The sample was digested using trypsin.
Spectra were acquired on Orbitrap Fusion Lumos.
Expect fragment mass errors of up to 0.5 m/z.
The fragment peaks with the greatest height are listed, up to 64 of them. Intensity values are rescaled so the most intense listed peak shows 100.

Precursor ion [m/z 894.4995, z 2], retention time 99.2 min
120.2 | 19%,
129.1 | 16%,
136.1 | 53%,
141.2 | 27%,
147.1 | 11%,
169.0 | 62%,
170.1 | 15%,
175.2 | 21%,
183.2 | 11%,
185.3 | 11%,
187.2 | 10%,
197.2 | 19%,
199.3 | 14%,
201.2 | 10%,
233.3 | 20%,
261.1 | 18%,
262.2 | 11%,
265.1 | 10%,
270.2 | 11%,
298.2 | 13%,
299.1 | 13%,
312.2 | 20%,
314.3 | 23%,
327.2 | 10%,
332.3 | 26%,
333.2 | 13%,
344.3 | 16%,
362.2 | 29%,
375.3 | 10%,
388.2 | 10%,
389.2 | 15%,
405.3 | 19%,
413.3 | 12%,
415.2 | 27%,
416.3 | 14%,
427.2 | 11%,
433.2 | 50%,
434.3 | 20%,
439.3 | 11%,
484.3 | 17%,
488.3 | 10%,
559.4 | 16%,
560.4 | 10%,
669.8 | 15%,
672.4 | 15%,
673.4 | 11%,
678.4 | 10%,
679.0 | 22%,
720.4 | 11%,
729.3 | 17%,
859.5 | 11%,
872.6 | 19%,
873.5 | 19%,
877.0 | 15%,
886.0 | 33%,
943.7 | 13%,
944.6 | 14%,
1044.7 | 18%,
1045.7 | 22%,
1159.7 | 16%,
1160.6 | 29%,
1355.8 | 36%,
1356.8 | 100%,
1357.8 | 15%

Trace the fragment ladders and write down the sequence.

At charge 2+, a precursor m/z of 894.4995 gives a neutral mass of 1786.984 Da.

y ions read from the C-terminal end; the starting point is water plus a proton (19.018):
y1 175.2: +156.2 = R
y2 262.2: +87.0 = S
y3 375.3: +113.1 = L/I
y4 488.3: +113.0 = L/I
y5 559.4: +71.1 = A
y6 672.4: +113.0 = L/I
y8 872.6: +200.2 = a gap consistent with A + E, or L/I + S, or T + V
y9 943.7: +71.1 = A
y10 1044.7: +101.0 = T
y11 1159.7: +115.0 = D
y13 1355.8: +196.1 = a gap consistent with P + V
Subtract the last y ion from the whole peptide (MH+): 432.2 = an open gap

b ions read from the N-terminal end; the starting point is a proton (1.007):
b2 169.0: +168.0 = a gap consistent with A + P
b3 332.3: +163.3 = Y
b4 433.2: +100.9 = T

Putting the steps together: [168.0]YT[196.1]DTA[200.2]LALLSR. This is not a full sequence. Each L may be isoleucine.

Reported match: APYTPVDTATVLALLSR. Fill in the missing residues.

The gap of 168.0 is AP, calculated 168.090.
The gap of 196.1 is PV, calculated 196.121.
The gap of 200.2 is TV, calculated 200.116.
Calculated mass 1786.983 Da; observed 1786.984 Da.

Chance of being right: 99%
Marked peaks:
mz,ion
175.2,y1
262.2,y2
375.3,y3
488.3,y4
559.4,y5
672.4,y6
872.6,y8
943.7,y9
1044.7,y10
1159.7,y11
1355.8,y13
678.4,y13^2
169.0,b2
332.3,b3
433.2,b4
314.3,b3-H2O
415.2,b4-H2O
141.2,a2
405.3,a4
136.1,imm(Y)
434.3,b4+i